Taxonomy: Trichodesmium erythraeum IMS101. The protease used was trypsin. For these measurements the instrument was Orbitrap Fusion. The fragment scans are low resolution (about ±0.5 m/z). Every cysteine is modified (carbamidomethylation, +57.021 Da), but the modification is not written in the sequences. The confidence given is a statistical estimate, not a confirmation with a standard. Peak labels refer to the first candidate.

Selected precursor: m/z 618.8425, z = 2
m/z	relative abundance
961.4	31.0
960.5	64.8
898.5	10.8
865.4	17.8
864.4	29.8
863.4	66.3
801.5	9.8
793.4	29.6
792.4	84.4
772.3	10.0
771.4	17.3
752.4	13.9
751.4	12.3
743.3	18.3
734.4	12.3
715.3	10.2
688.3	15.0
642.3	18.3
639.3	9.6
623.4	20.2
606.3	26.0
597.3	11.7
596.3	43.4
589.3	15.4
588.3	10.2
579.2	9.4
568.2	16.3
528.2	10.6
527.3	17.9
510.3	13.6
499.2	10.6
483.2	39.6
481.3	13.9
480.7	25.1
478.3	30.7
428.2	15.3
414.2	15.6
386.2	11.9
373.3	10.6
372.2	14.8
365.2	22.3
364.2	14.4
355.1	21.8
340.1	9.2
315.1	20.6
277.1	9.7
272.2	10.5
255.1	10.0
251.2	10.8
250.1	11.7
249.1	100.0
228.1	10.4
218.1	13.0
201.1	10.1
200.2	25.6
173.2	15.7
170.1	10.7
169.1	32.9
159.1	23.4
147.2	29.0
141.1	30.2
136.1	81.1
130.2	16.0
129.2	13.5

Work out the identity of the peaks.
147.2 -> y1, 218.1 -> y2, 365.2 -> y3, 478.3 -> y4, 606.3 -> y5, 792.4 -> y6, 863.4 -> y7, 960.5 -> y8, 480.7 -> y8++, 277.1 -> b2, 589.3 -> y5-NH3, 249.1 -> a2, 159.1 -> imm W, 793.4 -> y6 M+1, 864.4 -> y7 M+1, 961.4 -> y8 M+1

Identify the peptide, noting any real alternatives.
YIPAWQLFAK - high

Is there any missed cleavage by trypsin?
It has none.

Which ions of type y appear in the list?
y1, y2, y3, y4, y5, y6, y7 and y8.

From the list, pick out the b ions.
b2.

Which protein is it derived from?
Oxidoreductase-like (Tery_4205, Q10X17), residues 129 to 138.